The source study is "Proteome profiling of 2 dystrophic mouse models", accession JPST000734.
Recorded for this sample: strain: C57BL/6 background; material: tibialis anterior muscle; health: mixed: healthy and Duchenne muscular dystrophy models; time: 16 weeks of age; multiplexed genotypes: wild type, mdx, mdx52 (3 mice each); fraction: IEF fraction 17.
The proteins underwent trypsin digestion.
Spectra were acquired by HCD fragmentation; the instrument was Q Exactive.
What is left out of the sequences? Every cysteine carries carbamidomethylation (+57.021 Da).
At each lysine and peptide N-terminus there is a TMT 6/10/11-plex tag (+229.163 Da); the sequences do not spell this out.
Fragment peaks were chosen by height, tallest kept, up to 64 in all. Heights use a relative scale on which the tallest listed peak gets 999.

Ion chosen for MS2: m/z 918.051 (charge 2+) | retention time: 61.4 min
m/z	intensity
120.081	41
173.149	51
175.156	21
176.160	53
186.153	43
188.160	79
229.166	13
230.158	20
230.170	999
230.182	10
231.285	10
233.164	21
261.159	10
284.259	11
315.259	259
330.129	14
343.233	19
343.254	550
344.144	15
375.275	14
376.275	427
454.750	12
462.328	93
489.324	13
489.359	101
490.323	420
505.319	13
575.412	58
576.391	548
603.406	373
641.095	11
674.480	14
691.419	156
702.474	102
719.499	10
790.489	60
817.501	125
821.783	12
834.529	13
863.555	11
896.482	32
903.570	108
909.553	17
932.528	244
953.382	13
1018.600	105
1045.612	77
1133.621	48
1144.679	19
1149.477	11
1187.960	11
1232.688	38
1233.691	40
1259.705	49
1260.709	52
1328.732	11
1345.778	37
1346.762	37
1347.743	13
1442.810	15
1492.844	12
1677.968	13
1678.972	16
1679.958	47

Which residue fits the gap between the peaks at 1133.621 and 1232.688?
A difference of 99.067 is observed; it matches valine (V), residue mass 99.068.

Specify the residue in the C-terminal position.
K, that is, lysine.

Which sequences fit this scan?
LFLVDDLVDSLK - confident

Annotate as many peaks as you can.
y1: 376.28
y2: 489.36
y3: 576.39
y4: 691.42
y5: 790.49
y6: 903.57
y7: 1018.60
y8: 1133.62
y9: 1232.69
y10: 1345.78
y11: 1492.84
b1: 343.25
b2: 490.32
b3: 603.41
b4: 702.47
b5: 817.50
b6: 932.53
b7: 1045.61
b8: 1144.68
b9: 1259.71
b10-H2O: 1328.73
a1: 315.26
a2: 462.33
a3: 575.41
a4: 674.48
internal-FL-CO: 233.16
internal-FL: 261.16
internal-VDD: 330.13
internal-DDL: 344.14
imm. F: 120.08
intact tag: 230.17
y9 iso1: 1233.69
b9 iso1: 1260.71

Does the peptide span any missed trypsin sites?
None present.

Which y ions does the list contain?
y1, y2, y3, y4, y5, y6, y7, y8, y9, y10 and y11.